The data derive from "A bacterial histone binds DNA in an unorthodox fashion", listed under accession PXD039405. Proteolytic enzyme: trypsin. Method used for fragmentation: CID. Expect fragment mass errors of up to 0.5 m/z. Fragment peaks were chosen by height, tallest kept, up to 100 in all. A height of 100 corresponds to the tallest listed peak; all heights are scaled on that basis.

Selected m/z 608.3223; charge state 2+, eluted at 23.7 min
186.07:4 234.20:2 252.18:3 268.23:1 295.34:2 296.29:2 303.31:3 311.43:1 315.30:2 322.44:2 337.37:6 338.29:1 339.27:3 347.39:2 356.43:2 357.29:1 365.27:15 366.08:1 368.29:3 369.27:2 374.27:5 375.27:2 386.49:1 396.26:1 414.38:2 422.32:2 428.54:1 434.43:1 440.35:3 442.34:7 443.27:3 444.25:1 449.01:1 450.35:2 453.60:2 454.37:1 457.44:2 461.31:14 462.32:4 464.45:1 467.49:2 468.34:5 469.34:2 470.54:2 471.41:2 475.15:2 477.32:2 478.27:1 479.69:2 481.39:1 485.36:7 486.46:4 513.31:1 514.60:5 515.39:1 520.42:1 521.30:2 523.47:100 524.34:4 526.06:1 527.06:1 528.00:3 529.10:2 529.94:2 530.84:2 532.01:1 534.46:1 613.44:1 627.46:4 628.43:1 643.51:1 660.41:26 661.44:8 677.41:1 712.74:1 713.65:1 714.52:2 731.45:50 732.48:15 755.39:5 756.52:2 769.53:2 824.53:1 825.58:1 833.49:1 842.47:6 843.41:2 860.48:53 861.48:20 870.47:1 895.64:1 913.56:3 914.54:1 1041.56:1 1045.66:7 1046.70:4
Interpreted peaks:
303.31  y3
339.27  b3-NH3
356.43  b3
374.27  y4
375.27  y4+i
461.31  y5
462.32  y5+i
468.34  b4-NH3
469.34  b4-NH3+i
485.36  b4
523.47  y10(2+)
627.46  b6
628.43  b6+i
660.41  y7
661.44  y7+i
731.45  y8
732.48  y8+i
755.39  b7
756.52  b7+i
860.48  y9
861.48  y9+i
913.56  b9
914.54  b9+i
1045.66  y10
1046.70  y10+i
Peptide: AVK[+57.0215]EAAQSAGAR
Estimated confidence: probable, 90%
Could also be: -
Modified residues: carbamidomethylation on K3
Theoretical neutral mass: 1214.6367 Da
Precursor error: -5.5 ppm
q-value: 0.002
From protein: Cell shape-determining protein MreB (mreB, A0A150WCL3)
Location: 127-138
Taxon: Bdellovibrio bacteriovorus
Measured neutral mass: 1214.630 Da